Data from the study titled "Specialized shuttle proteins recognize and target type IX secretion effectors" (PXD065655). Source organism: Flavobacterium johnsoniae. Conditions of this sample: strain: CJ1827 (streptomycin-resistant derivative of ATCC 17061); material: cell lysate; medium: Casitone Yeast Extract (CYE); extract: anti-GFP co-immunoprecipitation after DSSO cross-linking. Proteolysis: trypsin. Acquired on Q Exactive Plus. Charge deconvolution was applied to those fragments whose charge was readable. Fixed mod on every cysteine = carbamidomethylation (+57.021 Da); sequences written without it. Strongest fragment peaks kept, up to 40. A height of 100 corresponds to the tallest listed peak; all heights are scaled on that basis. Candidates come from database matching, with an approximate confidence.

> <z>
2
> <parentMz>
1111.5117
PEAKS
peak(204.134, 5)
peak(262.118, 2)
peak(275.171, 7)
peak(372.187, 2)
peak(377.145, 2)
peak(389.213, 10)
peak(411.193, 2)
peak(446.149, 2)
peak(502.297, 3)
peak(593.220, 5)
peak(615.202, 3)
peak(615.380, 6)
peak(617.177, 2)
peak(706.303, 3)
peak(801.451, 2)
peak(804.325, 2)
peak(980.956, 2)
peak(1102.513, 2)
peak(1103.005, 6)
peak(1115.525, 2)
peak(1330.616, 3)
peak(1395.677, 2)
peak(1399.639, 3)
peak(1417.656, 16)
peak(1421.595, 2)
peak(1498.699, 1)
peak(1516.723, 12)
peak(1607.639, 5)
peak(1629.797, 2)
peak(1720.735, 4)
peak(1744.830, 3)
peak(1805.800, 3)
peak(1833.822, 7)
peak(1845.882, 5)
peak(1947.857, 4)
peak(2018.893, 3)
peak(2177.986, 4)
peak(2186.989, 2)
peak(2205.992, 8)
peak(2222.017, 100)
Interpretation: no confident match
Observed mass: 2221.009 Da